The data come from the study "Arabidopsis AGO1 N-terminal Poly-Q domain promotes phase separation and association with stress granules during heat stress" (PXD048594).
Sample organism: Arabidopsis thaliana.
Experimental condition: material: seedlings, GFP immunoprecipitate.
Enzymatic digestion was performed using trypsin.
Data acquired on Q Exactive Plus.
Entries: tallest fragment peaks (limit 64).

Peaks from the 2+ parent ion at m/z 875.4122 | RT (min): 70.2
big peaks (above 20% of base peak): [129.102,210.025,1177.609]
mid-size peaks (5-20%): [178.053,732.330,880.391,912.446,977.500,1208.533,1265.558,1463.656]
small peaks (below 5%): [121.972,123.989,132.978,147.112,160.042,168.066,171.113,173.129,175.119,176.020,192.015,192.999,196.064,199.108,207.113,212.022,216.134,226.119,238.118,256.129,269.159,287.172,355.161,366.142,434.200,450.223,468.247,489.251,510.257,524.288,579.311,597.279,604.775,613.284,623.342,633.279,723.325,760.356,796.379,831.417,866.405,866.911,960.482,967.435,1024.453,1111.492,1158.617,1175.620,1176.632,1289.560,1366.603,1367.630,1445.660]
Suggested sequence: ASKPTGPSGSPWYGSDR
Probability: 0.99
PTMs: none; Chemical formula: C76H112N22O26; Precursor error: -1.1 ppm; Explained intensity: 27%; Bond coverage: 11 of 16; Observed mass: 1748.810 Da
Fragment ions:
175.119 → y1
434.200 → y4
880.391 → y7
967.435 → y8
1024.453 → y9
1111.492 → y10
1208.533 → y11
604.775 → y11 2+
1265.558 → y12
633.279 → y12 2+
1366.603 → y13
1463.656 → y14
732.330 → y14 2+
796.379 → y15 2+
287.172 → b3
1445.660 → y14-H2O
723.325 → y14-H2O 2+
269.159 → b3-H2O
468.247 → b5-NH3
524.288 → b6-H2O
866.405 → p-H2O 2+
866.911 → p-NH3 2+
238.118 → PTG-H2O internal
256.129 → PTG internal